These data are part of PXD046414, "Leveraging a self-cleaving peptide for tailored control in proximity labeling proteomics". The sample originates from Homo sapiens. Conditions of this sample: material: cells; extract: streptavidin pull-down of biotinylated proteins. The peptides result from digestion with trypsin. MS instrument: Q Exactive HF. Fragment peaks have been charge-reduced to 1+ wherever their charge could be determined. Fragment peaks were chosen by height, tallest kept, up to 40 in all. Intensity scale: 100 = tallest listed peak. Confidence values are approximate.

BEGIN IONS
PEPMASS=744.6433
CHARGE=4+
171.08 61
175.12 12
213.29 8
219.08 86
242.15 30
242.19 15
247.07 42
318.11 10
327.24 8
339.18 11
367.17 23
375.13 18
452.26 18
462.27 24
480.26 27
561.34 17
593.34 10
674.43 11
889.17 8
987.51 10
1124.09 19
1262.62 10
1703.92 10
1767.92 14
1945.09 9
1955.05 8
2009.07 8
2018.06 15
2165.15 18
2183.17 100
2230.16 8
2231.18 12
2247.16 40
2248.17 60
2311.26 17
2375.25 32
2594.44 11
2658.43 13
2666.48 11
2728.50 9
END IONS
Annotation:
480.26: b5
462.27: y4
367.17: b4
452.26: a5
561.34: y5
175.12: y1
339.18: a4
593.34: b6
Candidate peptides: {"AGTHILCIKDM(ox)AGLLKPTACTM(ox)LVSSLR": "90%"}
Mods: oxidation on M11 and oxidation on M22; Chemical formula: C127H223N35O38S4; Monoisotopic mass: 2974.5476 Da; Precursor mass error: -1.2 ppm; Cleavages seen: 6 of 27; Protein: Pyruvate carboxylase, mitochondrial (PC, P11498); Residues: 733-760; Species: Homo sapiens